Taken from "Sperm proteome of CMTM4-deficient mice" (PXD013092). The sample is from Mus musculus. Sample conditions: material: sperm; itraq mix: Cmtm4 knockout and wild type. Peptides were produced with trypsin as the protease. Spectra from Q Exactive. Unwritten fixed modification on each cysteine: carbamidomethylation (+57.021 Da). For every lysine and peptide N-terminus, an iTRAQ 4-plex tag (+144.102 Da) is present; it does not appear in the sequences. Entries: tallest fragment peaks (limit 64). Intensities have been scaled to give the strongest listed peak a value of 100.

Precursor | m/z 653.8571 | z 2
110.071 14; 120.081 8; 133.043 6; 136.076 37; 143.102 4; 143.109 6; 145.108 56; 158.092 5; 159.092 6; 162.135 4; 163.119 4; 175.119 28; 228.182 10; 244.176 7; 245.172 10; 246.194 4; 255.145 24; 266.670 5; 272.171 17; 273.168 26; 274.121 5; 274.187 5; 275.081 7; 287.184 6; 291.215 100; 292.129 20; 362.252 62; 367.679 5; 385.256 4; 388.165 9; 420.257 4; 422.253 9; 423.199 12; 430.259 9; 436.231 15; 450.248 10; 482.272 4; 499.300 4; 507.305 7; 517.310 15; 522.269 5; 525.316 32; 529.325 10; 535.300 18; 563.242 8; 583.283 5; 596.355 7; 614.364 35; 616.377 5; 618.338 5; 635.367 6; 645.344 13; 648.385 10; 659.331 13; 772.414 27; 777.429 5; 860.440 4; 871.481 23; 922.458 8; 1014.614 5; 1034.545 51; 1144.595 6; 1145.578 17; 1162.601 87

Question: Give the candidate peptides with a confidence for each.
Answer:
1. QYVLCNLPR, 0.99

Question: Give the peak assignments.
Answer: 145.108 [cleaved tag], 1034.545 [y8], 136.076 [immonium Y], 175.119 [y1], 772.414 [y6], 273.168 [b1], 255.145 [y2-NH3], 871.481 [y7], 535.300 [b3], 272.171 [y2], 436.231 [b2], 659.331 [y5], 645.344 [parent-NH3++], 648.385 [b4], 245.172 [a1], 388.165 [int LCN], 922.458 [b6], 507.305 [a3], 133.043 [immonium C(cam)], 158.092 [y1-NH3], 499.300 [y4], 385.256 [y3], 482.272 [y4-NH3]

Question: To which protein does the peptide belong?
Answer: Leucine-rich repeat-containing protein 51 (Lrrc51, Q9DAK8), residues 147 to 155.

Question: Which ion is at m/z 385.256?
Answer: The ion observed at m/z 385.256 is y3. It represents the last 3 residues (LPR), charge 1+.

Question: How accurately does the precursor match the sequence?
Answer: The error is +0.9 ppm relative to the theoretical m/z of 653.8565.

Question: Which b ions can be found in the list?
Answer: b1, b2, b3, b4 and b6.